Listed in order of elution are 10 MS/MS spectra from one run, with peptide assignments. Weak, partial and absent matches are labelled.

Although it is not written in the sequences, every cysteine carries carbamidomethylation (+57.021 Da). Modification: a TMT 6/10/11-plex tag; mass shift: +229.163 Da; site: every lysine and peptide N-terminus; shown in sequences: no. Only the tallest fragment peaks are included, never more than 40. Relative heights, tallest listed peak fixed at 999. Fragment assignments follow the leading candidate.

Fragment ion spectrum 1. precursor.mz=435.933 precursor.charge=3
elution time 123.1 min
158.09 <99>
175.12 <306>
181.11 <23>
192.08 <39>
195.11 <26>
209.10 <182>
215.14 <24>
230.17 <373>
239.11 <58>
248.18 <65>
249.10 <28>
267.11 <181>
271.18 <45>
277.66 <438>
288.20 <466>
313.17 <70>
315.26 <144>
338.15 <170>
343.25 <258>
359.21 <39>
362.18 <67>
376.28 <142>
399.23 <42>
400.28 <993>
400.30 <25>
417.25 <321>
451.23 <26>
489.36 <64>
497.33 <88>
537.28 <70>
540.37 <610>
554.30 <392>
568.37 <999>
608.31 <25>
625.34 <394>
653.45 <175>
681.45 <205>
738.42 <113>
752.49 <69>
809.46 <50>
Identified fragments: 175.12 is y1 +R, 288.20 is y2 +L, 417.25 is y3 +E, 554.30 is y4 +H, 277.66 is y4++, 625.34 is y5 +A, 313.17 is y5++, 738.42 is y6 +L, 809.46 is y7 +A, 343.25 is b1 +L, 400.28 is b2 +G, 497.33 is b3 +P, 568.37 is b4 +A, 681.45 is b5 +L, 752.49 is b6 +A, 158.09 is y1-NH3, 271.18 is y2-NH3, 399.23 is y3-H2O, 537.28 is y4-NH3, 608.31 is y5-NH3, 315.26 is a1, 540.37 is a4, 653.45 is a5, 181.11 is internal AH-CO, 209.10 is internal AH, 239.11 is internal HE-CO, 249.10 is internal HE-H2O, 267.11 is internal HE, 338.15 is internal AHE, 451.23 is internal LAHE, 230.17 is cleaved tag
Interpretation: LGPALAHELR
Chance of being right: 0.99
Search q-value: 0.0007

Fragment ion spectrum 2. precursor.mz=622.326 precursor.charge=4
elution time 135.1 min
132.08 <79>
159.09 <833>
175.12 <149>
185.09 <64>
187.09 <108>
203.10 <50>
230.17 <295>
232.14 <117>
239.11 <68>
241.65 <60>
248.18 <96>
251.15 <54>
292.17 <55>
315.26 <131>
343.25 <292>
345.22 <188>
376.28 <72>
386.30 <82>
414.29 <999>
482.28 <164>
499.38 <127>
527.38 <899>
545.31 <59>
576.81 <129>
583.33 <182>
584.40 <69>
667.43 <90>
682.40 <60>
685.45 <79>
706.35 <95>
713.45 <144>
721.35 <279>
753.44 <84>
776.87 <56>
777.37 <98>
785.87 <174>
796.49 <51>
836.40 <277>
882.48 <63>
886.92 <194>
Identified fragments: 175.12 is y1 +R, 232.14 is y2 +G, 345.22 is y3 +I, 482.28 is y4 +H, 241.65 is y4++, 583.33 is y5 +T, 292.17 is y5++, 682.40 is y6 +V, 753.44 is y7 +A, 882.48 is y8 +E, 576.81 is y10++ +NR, 721.35 is y12++ +CE, 785.87 is y13++ +E, 836.40 is y14++ +T, 886.92 is y15++ +T, 343.25 is b1 +I, 414.29 is b2 +A, 527.38 is b3 +I, 713.45 is b4 +W, 776.87 is y13-H2O++, 796.49 is b5-H2O, 315.26 is a1, 386.30 is a2, 499.38 is a3, 185.09 is internal TT-H2O, 203.10 is internal TT, 239.11 is internal TH, 251.15 is internal HI, 159.09 is Imm-W, 230.17 is cleaved tag, 777.37 is y13-H2O++ M+1
Interpretation: IAIWTTECENREAVTHIGR at M+1
Chance of being right: 0.99
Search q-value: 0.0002

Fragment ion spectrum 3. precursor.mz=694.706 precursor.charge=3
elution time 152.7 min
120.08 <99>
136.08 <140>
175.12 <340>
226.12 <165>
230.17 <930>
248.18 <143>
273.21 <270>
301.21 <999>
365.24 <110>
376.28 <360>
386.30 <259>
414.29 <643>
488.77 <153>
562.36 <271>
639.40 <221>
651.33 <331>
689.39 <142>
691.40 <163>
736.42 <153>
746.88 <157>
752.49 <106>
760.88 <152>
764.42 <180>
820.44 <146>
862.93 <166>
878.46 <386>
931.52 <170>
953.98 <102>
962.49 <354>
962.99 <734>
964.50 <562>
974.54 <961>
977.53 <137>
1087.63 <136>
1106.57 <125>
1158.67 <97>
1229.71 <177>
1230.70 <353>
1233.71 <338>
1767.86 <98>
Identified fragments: 376.28 is y1 +K, 562.36 is y2 +W, 691.40 is y3 +E, 820.44 is y4 +E, 488.77 is y5++ +R, 651.33 is b3 +Q[Ammonia-loss]FY, 764.42 is b4 +I, 878.46 is b5 +N, 977.53 is b6 +V, 1106.57 is b7 +E, 760.88 is b10++ +REE, 736.42 is a4, 120.08 is Imm-F, 136.08 is Imm-Y, 230.17 is cleaved tag
Interpretation: Q[Ammonia-loss]FYINVEREEWK
Chance of being right: 0.70

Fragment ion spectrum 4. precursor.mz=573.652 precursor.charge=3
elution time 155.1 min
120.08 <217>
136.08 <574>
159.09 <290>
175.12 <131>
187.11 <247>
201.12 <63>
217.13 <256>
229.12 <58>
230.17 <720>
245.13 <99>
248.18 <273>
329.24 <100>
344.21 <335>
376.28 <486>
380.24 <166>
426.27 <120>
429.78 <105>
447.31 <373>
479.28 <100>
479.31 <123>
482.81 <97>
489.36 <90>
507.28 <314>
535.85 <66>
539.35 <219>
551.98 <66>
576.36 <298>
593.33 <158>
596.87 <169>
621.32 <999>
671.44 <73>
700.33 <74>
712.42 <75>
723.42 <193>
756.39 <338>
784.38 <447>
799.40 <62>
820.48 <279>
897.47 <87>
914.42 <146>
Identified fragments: 376.28 is y1 +K, 447.31 is y2 +A, 576.36 is y3 +E, 723.42 is y4 +F, 820.48 is y5 +P, 344.21 is b1 +N, 507.28 is b2 +Y, 621.32 is b3 +N, 784.38 is b4 +Y, 897.47 is b5 +L, 479.28 is a2, 593.33 is a3, 756.39 is a4, 217.13 is internal PF-CO, 245.13 is internal PF, 120.08 is Imm-F, 136.08 is Imm-Y, 230.17 is cleaved tag
Interpretation: NYNYLPFEAK at M+2
Chance of being right: 0.99
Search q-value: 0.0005

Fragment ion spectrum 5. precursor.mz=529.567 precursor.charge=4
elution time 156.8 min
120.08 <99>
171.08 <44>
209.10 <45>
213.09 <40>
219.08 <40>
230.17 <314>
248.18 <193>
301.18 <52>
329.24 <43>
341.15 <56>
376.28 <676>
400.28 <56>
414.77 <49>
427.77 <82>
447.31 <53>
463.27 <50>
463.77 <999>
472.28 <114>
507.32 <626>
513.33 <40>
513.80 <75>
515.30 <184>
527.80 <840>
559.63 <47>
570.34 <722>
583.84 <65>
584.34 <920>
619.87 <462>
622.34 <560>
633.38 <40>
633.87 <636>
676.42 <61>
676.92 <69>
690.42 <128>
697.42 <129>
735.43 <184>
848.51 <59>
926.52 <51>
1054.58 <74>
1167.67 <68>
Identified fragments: 376.28 is y1 +K, 507.32 is y2 +M, 622.34 is y3 +D, 735.43 is y4 +L, 848.51 is y5 +I, 301.18 is b4++, 926.52 is b7 +IPD, 463.77 is b7++, 1054.58 is b8 +Q, 527.80 is b8++, 1167.67 is b9 +L, 584.34 is b9++, 633.87 is b10++ +V, 690.42 is b11++ +I, 697.42 is b5-NH3, 213.09 is internal PD, 341.15 is internal PDQ, 230.17 is cleaved tag
Interpretation: GTGRIPDQLVILDMK at M+1
Chance of being right: 0.99
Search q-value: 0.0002

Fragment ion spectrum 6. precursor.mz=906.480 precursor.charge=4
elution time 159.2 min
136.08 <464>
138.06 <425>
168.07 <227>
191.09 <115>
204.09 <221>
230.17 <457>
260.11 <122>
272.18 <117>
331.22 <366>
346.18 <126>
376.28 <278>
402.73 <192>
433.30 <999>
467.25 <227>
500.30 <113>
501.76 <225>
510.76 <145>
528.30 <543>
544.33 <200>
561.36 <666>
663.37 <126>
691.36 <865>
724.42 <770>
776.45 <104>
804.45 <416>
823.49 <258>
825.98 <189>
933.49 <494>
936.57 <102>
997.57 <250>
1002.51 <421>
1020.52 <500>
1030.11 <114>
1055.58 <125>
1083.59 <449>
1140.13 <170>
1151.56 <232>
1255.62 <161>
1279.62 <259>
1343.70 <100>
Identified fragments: 376.28 is y1 +K, 433.30 is y2 +G, 561.36 is y3 +Q, 724.42 is y4 +Y, 823.49 is y5 +V, 936.57 is y6 +L, 825.98 is y13++, 997.57 is y16++ +TIE, 1083.59 is y18++ +GD, 1140.13 is y19++ +I, 544.33 is y3-NH3, 528.30 is b3-CH4SO, 691.36 is b4-CH4SO, 804.45 is b5-CH4SO, 933.49 is b6-CH4SO, 1020.52 is b7-CH4SO, 1151.56 is b8-CH4SO, 1279.62 is b9-CH4SO, 136.08 is Imm-Y, 230.17 is cleaved tag
Interpretation: M[Oxidation]SQYLESMQIGDTIEFRGPSGLLVYQGK at M+1
Chance of being right: 0.75
Competing matches: MSQYLESM[Oxidation]QIGDTIEFRGPSGLLVYQGK at M+1 (0.15)

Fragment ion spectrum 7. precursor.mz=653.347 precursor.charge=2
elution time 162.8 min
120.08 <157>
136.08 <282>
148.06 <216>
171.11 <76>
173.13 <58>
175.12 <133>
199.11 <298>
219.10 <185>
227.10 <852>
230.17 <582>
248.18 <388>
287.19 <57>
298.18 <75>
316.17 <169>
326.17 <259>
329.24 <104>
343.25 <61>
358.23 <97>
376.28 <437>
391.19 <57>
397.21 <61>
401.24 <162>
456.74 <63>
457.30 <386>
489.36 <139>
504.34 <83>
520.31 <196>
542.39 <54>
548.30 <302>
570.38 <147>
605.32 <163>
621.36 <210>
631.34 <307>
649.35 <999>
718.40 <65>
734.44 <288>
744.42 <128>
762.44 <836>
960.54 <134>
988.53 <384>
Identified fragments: 148.06 is y1 +E, 219.10 is y2 +A, 287.19 is b1 +G, 401.24 is b2 +N, 548.30 is b3 +F, 649.35 is b4 +T, 762.44 is b5 +L, 988.53 is b7 +PE, 631.34 is b4-H2O, 744.42 is b5-H2O, 520.31 is a3, 621.36 is a4, 734.44 is a5, 960.54 is a7, 171.11 is internal VA, 199.11 is internal PE-CO, 227.10 is internal PE, 326.17 is internal PEV, 397.21 is internal PEVA, 120.08 is Imm-F, 230.17 is cleaved tag
Interpretation: GNFTLPEVAE
Chance of being right: 0.99
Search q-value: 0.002

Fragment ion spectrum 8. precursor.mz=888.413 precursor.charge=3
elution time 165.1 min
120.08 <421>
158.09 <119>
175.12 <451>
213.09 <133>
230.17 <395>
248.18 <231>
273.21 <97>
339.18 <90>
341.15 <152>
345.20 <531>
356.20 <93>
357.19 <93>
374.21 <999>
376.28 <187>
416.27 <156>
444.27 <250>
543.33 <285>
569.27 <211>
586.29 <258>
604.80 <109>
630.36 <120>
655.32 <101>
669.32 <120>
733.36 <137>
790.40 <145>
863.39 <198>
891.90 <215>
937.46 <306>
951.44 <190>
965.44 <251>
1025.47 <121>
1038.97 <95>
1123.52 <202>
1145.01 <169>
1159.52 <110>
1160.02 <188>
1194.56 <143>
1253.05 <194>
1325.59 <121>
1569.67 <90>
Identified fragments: 175.12 is y1 +R, 374.21 is y3 +QA, 586.29 is y5 +PD, 733.36 is y6 +F, 1123.52 is y10, 1194.56 is y11 +A, 1325.59 is y12 +M, 1569.67 is y14 +DE, 1159.52 is y20++, 345.20 is b1 +D, 444.27 is b2 +V, 543.33 is b3 +V, 630.36 is b4 +S, 790.40 is b5 +C, 937.46 is b6 +F, 604.80 is b8++ +RD, 669.32 is b9++ +E, 863.39 is b13++, 891.90 is b14++ +G, 965.44 is b15++ +F, 1038.97 is b16++ +F, 1145.01 is b18++ +PD, 158.09 is y1-NH3, 356.20 is y3-H2O, 357.19 is y3-NH3, 569.27 is y5-NH3, 416.27 is a2, 213.09 is internal PD, 341.15 is internal PDQ, 120.08 is Imm-F, 230.17 is cleaved tag, 1160.02 is y20++ M+1
Interpretation: DVVSCFRDEMAGEGFFPDQAR at M+1
Chance of being right: 0.99
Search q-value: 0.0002

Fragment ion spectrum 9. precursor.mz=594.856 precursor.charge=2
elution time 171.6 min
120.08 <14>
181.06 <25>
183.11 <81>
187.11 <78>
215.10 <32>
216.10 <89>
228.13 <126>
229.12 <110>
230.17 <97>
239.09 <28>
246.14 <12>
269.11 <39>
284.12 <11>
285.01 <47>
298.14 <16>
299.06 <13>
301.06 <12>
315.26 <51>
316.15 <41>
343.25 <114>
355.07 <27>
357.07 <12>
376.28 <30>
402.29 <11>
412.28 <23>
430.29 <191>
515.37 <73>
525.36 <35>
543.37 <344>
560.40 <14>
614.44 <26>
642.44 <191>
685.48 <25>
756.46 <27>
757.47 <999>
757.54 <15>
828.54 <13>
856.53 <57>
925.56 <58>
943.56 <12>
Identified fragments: 246.14 is y2 +QV, 343.25 is b1 +L, 430.29 is b2 +S, 543.37 is b3 +L, 642.44 is b4 +V, 757.47 is b5 +D, 856.53 is b6 +V, 943.56 is b7 +S, 228.13 is y2-H2O, 229.12 is y2-NH3, 316.15 is y3-NH3, 412.28 is b2-H2O, 525.36 is b3-H2O, 925.56 is b7-H2O, 315.26 is a1, 402.29 is a2, 515.37 is a3, 614.44 is a4, 828.54 is a6, 187.11 is internal VS, 215.10 is internal VD, 216.10 is internal SQ, 230.17 is cleaved tag
Interpretation: LSLVDVSQV
Chance of being right: 0.99
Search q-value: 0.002

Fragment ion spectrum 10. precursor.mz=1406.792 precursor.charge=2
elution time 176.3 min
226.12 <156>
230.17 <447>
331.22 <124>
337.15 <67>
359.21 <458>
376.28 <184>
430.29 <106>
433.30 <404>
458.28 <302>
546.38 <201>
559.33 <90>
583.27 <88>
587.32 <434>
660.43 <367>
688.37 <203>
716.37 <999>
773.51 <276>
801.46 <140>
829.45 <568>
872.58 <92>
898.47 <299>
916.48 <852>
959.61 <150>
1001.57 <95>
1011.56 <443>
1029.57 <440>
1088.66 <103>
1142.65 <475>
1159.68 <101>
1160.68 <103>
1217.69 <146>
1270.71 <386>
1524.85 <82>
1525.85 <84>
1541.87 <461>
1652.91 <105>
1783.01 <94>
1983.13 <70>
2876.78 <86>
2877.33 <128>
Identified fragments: 376.28 is y1 +K, 433.30 is y2 +G, 546.38 is y3 +L, 660.43 is y4 +N, 773.51 is y5 +L, 872.58 is y6 +V, 959.61 is y7 +S, 1088.66 is y8 +E, 1217.69 is y9 +E, 1541.87 is y12 +PQV, 1783.01 is y14 +LQ, 1983.13 is y16 +SL, 359.21 is b1 +E, 458.28 is b2 +V, 587.32 is b3 +E, 716.37 is b4 +E, 829.45 is b5 +I, 916.48 is b6 +S, 1029.57 is b7 +L, 1142.65 is b8 +L, 1270.71 is b9 +Q, 1524.85 is y12-NH3, 1652.91 is y13-NH3, 898.47 is b6-H2O, 1011.56 is b7-H2O, 331.22 is a1, 430.29 is a2, 559.33 is a3, 688.37 is a4, 801.46 is a5, 1001.57 is a7, 226.12 is internal QP, 583.27 is internal PQVEE, 230.17 is cleaved tag, 1525.85 is y12-NH3 M+1
Interpretation: EVEEISLLQPQVEESVLNLGK at M+1
Chance of being right: 0.99
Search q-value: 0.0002

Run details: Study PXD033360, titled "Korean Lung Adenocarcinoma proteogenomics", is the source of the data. The sample analysed here came from Homo sapiens. Sample details: material: lung tissue; clinical group: never-smoker lung adenocarcinoma without EGFR or ALK alteration; extract: tryptic peptides, high-pH reversed-phase fraction, global proteome; fraction: 7. Digest: trypsin. Spectra from Q Exactive, fragmentation method HCD.